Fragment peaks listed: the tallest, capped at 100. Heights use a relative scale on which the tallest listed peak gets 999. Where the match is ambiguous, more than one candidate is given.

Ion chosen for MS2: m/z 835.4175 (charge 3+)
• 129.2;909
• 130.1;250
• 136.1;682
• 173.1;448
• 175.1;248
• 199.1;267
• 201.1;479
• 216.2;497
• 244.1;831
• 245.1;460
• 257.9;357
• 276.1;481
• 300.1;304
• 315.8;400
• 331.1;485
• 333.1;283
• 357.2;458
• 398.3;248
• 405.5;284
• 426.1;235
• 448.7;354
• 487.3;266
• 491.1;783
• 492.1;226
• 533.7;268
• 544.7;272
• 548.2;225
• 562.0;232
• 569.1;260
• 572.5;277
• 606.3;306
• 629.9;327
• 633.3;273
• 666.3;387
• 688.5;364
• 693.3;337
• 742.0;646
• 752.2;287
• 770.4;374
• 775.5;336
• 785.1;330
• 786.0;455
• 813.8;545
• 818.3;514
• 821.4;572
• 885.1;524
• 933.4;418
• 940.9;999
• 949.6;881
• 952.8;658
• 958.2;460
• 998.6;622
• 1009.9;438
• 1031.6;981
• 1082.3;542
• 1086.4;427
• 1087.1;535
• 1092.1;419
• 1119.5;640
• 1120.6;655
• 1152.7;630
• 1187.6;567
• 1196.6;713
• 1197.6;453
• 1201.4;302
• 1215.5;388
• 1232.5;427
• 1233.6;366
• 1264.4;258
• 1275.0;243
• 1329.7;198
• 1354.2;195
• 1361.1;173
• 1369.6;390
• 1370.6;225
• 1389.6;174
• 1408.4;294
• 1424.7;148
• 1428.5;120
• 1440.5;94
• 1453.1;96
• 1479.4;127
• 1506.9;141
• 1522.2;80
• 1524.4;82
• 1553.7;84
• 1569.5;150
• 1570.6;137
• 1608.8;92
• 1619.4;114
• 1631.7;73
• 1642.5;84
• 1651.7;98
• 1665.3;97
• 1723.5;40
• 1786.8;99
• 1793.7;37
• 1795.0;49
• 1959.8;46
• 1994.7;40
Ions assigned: 949.6 y16++, 491.1 y4, 1196.6 y20++, 136.1 Y immonium, 742.0 y12++, 1119.5 y9, 1152.7 y19++, 998.6 b17-H2O++, 821.4 y14++, 885.1 y15++, 818.3 y7, 276.1 y2, 201.1 b2, 173.1 a2, 1232.5 y10, 933.4 y8, 1369.6 y11, 1233.6 y10 13C, 693.3 b12++, 785.1 y13++, 606.3 y5, 633.3 y16+++, 426.1 b4-H2O, 492.1 y4 13C, 1370.6 y11 13C, 1553.7 b13-H2O
Matches:
1. LSDQYEQASIHLWDVLDSKEK (almost certain, 99%)
Chemical formula: C111H170N28O38 | Calculated monoisotopic mass: 2503.2231 Da | Share of listed intensity explained: 35% | Bond coverage: 15 of 20 | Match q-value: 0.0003 | Residues the ladder does not order: D3-Y5, V15-L16, S18-K19, E20-K21

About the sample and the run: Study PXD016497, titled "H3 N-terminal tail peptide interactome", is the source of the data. The sample was sourced from Xenopus laevis. Conditions of this sample: material: egg extract; extract: biotinylated H3.3 N-terminal tail peptide pull-down, streptavidin beads. Protein cleavage by trypsin. The measurements used Orbitrap Fusion as the mass spectrometer and HCD for fragmentation. Fragments were measured at unit resolution, so match them within 0.5 m/z.